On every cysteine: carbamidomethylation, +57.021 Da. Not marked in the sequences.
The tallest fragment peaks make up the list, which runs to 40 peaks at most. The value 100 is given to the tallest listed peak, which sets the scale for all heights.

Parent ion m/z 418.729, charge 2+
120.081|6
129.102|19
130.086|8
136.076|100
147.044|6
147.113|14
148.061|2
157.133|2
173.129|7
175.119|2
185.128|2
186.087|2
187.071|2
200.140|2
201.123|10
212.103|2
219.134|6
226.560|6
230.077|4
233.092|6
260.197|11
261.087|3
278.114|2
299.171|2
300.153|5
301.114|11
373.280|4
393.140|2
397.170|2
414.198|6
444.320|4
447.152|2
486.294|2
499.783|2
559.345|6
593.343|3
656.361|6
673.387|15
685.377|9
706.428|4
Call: YNDALLK
Confidence: confident, 99%
Competing matches: none found
PTMs: none | Calculated monoisotopic mass: 835.4440 Da | Intensity explained: 74% | From protein: Methionine--tRNA ligase (metG, A0ABX5QQR1) | Precursor neutral mass: 835.443 Da | Stretches of unproven order: none
Ions assigned: 129.10 -> y1-H2O, 130.09 -> y1-NH3, 136.08 -> Imm-Y, 147.11 -> y1, 157.13 -> internal AL-CO, 185.13 -> internal AL, 187.07 -> internal DA, 230.08 -> internal ND, 260.20 -> y2, 261.09 -> b2-NH3, 278.11 -> b2, 300.15 -> internal DAL, 301.11 -> internal NDA, 373.28 -> y3, 393.14 -> b3, 414.20 -> internal NDAL, 444.32 -> y4, 447.15 -> b4-NH3, 559.35 -> y5, 656.36 -> y6-NH3, 673.39 -> y6

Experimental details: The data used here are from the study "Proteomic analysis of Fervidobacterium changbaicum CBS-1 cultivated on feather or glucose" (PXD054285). Material from Fervidobacterium changbaicum was analysed. Comparative shotgun proteomics of the thermophilic bacterium Fervidobacterium changbaicum CBS-1 grown anaerobically on chicken feather or glucose as sole carbon source. Cellular proteome and exoproteome were analysed to find enzymes involved in feather keratin degradation. Recorded for this sample: strain: CBS-1; genome: CP026721. Proteolysis was carried out with trypsin. Instrument for these spectra: Orbitrap Exploris 480.